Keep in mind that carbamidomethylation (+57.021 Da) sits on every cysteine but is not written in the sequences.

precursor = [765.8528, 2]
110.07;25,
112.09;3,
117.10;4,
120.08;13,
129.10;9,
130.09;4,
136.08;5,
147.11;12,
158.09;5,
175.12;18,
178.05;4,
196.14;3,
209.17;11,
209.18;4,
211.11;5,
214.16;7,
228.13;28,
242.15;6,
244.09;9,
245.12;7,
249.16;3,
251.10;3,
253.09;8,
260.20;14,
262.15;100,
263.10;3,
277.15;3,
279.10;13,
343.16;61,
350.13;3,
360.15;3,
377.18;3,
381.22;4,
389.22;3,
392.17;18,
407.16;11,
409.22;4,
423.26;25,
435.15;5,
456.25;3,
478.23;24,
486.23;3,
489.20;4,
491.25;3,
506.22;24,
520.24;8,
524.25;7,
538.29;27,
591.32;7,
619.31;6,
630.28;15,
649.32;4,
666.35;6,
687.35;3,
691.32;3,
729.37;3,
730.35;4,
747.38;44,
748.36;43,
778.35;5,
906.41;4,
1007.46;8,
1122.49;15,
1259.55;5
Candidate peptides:
* SAIHDTQSALDGCR | 99%
Mods: only the fixed ones; Elemental formula: C60H99N21O24S; Theoretical neutral mass: 1529.6893 Da; Bonds covered: 8 of 13; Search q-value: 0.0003; Precursor neutral mass: 1529.691 Da
What each peak is: 175.12 is y1, 392.17 is y3, 691.32 is y6, 778.35 is y7, 906.41 is y8, 1007.46 is y9, 1122.49 is y10, 1259.55 is y11, 630.28 is y11²⁺, 409.22 is b4, 524.25 is b5, 377.18 is b7²⁺, 158.09 is y1-NH3, 381.22 is a4, 110.07 is immonium H, 112.09 is immonium R-NH3

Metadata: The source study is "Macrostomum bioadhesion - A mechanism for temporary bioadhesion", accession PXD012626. Sample organism: Macrostomum lignano. Sample conditions: strain: DV1; material: tail tissue; extract: deglycosylated. Protease for the digest: trypsin. Data were collected with HCD fragmentation on Q Exactive.